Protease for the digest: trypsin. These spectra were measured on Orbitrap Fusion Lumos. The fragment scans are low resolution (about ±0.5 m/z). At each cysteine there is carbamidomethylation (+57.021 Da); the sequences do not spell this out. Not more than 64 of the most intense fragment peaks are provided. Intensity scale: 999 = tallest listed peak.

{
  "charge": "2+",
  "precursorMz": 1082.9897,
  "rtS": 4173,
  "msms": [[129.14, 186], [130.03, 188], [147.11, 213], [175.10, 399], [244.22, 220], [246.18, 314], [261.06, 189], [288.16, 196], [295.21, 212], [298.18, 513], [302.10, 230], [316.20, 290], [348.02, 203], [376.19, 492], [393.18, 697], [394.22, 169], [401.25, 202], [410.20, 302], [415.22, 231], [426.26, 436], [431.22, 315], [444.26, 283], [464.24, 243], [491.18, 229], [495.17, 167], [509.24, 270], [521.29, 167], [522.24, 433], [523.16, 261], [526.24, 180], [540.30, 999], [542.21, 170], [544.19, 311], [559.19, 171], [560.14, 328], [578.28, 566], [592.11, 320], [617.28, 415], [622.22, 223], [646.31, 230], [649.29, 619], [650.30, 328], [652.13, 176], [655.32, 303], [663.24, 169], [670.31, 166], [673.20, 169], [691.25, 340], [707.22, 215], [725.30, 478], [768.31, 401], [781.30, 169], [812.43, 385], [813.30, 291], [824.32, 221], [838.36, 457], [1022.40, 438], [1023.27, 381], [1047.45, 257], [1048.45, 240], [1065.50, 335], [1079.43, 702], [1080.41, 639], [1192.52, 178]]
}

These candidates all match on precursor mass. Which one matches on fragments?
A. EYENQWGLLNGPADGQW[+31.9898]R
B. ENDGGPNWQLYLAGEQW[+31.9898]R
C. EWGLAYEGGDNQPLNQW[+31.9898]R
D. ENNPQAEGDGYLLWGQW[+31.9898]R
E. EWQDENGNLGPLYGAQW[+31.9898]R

E (EWQDENGNLGPLYGAQW[+31.9898]R).

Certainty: 0.90
Fragment assignments:
y1: 175.10
a2: 288.16
b2-H2O: 298.18
b2: 316.20
y2: 393.18
y2 isotope: 394.22
b3-H2O: 426.26
b3: 444.26
y3: 521.29
y9 2+: 540.30
b4-NH3: 542.21
b4: 559.19
y4: 592.11
y5: 649.29
y5 isotope: 650.30
b5-H2O: 670.31
y6: 812.43
y8: 1022.40
y9: 1079.43
y10: 1192.52